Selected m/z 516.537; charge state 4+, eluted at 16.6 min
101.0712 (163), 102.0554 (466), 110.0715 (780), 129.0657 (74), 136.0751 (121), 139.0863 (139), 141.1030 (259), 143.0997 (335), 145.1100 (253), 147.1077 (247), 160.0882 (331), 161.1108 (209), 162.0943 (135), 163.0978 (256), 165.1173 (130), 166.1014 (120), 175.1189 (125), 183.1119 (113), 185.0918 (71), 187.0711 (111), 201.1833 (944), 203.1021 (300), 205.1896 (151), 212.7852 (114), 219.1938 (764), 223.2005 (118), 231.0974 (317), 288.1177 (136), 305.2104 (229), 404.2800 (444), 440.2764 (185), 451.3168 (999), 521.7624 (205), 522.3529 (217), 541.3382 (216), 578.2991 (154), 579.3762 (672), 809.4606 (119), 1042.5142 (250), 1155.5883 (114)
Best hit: (itraq8)-VHAEN(deam)GELVTEGAK(itraq8) - 95%
PTMs: an iTRAQ 8-plex tag on the N-terminus, deamidation on N5 and an iTRAQ 8-plex tag on K14
Chemical formula: C75[13C]14H147N23[15N]2O30
Matched intensity: 45%
Bonds covered: 8 of 13
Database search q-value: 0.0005
Measured neutral mass: 2062.119 Da
Order not shown by the fragments: A3-E7, T10-E11
Matched peaks: immonium E 102.0554; immonium H 110.0715; int. TEG 288.1177; tag ion 305.2104; b1 404.2800; y1 451.3168; b7++ 521.7624; y2 522.3529; b2 541.3382; b8++ 578.2991; y3 579.3762; y5 809.4606; b7 1042.5142; b8 1155.5883

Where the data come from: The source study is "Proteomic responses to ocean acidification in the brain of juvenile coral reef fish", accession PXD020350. organism=Acanthochromis polyacanthus. Recorded for this sample: material: whole brain; time: juvenile, 5 weeks old; extract: protein, tryptic peptides, SCX fractionated; mixed channels: control and elevated CO2 (short-term, long-term, inter-generational) for sensitive and tolerant parental phenotypes. Digestion: trypsin. Recorded on Q Exactive HF.